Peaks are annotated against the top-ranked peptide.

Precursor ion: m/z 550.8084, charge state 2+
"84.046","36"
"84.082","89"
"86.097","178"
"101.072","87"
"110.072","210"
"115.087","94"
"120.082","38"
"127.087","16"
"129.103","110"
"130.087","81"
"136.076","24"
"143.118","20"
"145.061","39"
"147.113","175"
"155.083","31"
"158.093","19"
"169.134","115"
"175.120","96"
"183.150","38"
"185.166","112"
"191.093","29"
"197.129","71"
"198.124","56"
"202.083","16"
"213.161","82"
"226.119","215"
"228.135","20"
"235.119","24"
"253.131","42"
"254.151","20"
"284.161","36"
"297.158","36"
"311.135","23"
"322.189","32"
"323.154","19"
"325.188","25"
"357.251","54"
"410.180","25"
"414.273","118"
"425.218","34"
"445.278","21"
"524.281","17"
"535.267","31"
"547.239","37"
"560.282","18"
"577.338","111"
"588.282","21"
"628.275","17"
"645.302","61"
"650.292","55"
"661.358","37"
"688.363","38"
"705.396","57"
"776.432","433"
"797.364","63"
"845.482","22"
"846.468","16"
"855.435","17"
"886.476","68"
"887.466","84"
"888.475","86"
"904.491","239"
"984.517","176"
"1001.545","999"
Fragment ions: y9 1001.55 | y7 776.43 | y8 904.49 | internal-PQ 226.12 | imm. L/I 86.10 | y9-NH3 984.52 | y1 147.11 | y4 414.27 | a2 169.13 | y5 577.34 | y1-H2O 129.10 | imm. K-NH3 84.08 | imm. Q 101.07 | y8-NH3 M+1 888.48 | y8-NH3 887.47 | y1-NH3 130.09 | b2 197.13 | internal-PQAQYG 645.30 | y6 705.40 | internal-PQ-CO 198.12 | y3 357.25 | y6-NH3 688.36 | internal-PQA 297.16 | imm. Q-NH3 84.05 | internal-PQAQ 425.22 | internal-GP 155.08 | b3 325.19 | imm. Y 136.08 | internal-PQAQY 588.28 | b5 524.28 | internal-GP-CO 127.09
Call: VPQAQYGPIK [99%]
Elemental formula: C51H81N13O14; Precursor error: -0.3 ppm; Share of listed intensity explained: 73%; Cleavages seen: 8 of 9; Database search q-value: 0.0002; Measured neutral mass: 1099.602 Da

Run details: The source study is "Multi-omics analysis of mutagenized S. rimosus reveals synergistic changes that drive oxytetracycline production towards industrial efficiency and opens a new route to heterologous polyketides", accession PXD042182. The sample is from Streptomyces rimosus subsp. rimosus. Recorded for this sample: material: cells. The peptides come from proteins digested with trypsin. MS instrument: Q Exactive HF. Peaks come from MaxQuant's processed lists, in which most multiply charged fragments are given as 1+.